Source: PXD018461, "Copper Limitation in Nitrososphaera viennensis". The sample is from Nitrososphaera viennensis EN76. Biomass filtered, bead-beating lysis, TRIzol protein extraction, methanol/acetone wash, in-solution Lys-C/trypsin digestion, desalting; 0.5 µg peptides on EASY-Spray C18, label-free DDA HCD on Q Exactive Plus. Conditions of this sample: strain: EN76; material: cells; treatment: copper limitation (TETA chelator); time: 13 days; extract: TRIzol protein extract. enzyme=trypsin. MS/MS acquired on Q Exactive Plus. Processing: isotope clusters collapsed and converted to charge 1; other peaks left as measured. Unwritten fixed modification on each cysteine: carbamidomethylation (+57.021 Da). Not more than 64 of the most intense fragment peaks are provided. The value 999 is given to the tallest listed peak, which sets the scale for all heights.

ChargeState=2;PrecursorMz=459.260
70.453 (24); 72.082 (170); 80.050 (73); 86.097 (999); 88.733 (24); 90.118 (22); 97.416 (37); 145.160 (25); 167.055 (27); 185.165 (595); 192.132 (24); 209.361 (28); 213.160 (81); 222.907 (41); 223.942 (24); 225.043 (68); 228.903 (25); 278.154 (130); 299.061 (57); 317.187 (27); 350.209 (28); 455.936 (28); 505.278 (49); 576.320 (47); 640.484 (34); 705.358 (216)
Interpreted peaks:
y2 278.15
y5 505.28
y6 576.32
y7 705.36
b2 213.16
a2 185.17
imm V 72.08
imm L/I 86.10
Shortlist: {"IVEAGGLMK": 0.99}
Cleavages seen: 4 of 8 | Protein: 3-isopropylmalate dehydratase small subunit (leuD2, A0A060HL52) | Protein positions: 154-162 | Observed mass: 916.505 Da | Residues the ladder does not order: I1-V2, G5-L7, M8-K9